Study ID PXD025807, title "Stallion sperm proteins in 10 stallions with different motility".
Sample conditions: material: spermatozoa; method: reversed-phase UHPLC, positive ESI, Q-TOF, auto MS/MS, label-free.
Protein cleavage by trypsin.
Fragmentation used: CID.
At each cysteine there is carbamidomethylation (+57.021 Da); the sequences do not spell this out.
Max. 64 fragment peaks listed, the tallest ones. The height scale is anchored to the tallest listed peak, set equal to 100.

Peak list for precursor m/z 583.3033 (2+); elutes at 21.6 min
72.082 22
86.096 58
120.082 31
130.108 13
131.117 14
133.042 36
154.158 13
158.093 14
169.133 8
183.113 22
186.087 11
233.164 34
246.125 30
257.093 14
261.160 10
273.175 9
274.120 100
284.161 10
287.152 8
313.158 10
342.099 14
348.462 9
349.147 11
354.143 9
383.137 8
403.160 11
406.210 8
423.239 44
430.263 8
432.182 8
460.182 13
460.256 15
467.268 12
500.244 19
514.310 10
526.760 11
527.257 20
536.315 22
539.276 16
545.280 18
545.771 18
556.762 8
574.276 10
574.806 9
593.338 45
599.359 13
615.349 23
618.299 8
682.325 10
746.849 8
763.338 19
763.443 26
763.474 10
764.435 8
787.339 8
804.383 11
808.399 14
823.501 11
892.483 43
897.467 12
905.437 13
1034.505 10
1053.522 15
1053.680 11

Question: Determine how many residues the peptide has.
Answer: 10 residues in total.

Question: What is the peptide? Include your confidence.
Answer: {"ICEGLGLTFR": 0.99}

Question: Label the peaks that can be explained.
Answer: y4 at 536.315, y5 at 593.338, y7 at 763.443, y8 at 892.483, y9²⁺ at 526.760, b2 at 274.120, b3 at 403.160, b4 at 460.182, y1-NH3 at 158.093, y3-NH3 at 406.210, y9-H2O at 1034.505, a2 at 246.125, immonium L/I at 86.096, immonium F at 120.082, immonium C(cam) at 133.042